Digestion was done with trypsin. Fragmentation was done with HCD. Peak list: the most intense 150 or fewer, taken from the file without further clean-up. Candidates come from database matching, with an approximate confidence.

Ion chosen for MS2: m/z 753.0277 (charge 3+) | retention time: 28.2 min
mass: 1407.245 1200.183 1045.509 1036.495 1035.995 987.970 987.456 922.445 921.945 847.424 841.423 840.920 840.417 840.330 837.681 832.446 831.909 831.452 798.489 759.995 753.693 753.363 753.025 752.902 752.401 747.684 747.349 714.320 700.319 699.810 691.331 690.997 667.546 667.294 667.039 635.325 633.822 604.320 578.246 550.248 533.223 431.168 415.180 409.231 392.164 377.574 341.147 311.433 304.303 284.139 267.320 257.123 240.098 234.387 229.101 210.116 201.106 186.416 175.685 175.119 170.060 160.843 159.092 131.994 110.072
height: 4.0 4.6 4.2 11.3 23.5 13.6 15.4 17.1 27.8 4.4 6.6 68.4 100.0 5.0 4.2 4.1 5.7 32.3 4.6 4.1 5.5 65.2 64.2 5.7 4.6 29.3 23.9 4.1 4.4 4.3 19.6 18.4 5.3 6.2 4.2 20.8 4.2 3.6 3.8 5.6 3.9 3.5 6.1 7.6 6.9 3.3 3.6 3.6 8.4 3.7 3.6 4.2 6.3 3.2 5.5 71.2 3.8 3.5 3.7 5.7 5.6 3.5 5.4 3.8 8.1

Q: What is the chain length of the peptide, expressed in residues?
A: Number of residues: 19.

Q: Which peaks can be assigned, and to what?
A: [(110.07, "imm H"), (159.09, "imm W"), (175.12, "y1"), (201.11, "int(PM-CO)"), (229.10, "int(PM)"), (284.14, "b2"), (392.16, "int(PMY)"), (409.23, "y3"), (415.18, "b3"), (550.25, "a4"), (578.25, "b4"), (633.82, "y11++"), (635.33, "y5"), (691.00, "y18+++"), (691.33, "y18+++ iso1"), (747.35, "precursor-NH3+++"), (747.68, "precursor-NH3+++ iso1"), (753.03, "precursor+++"), (753.36, "precursor+++ iso1"), (753.69, "precursor+++ iso2"), (831.45, "y7"), (831.91, "y15-NH3++"), (840.42, "y15++"), (840.92, "y15++ iso1"), (841.42, "y15++ iso2"), (921.95, "y16++"), (922.45, "y16++ iso1"), (987.46, "y17++"), (1036.00, "y18++"), (1036.50, "y18++ iso1")]

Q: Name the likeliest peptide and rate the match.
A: WPMYPTSQPSNHPVPEPHR
Posterior probability: 99%